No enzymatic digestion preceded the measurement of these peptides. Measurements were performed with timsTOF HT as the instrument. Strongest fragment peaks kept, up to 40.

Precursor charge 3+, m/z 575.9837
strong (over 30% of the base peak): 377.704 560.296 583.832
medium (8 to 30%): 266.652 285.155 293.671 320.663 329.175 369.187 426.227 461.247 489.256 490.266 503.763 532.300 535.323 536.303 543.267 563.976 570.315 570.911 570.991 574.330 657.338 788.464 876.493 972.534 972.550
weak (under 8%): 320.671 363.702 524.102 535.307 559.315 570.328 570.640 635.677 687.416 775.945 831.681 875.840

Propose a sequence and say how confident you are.
GRFQAPPPSTLLRQGT
Est. probability: 99%

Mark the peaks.
320.663 → b6-NH3++
329.175 → b6++
369.187 → b7-NH3++
377.704 → b7++
426.227 → b8++
461.247 → y4
489.256 → b4
532.300 → a5
535.307 → y10++
543.267 → b5-NH3
560.296 → b5
570.315 → parent-NH3+++
574.330 → y5
583.832 → y11++
657.338 → b6
687.416 → y6
788.464 → y7
972.550 → y9

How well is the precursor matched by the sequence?
-1.7 ppm, based on a calculated m/z of 575.9847.

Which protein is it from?
Integrator complex subunit 5 (Ints5, Q8CHT3), residues 1003 to 1018.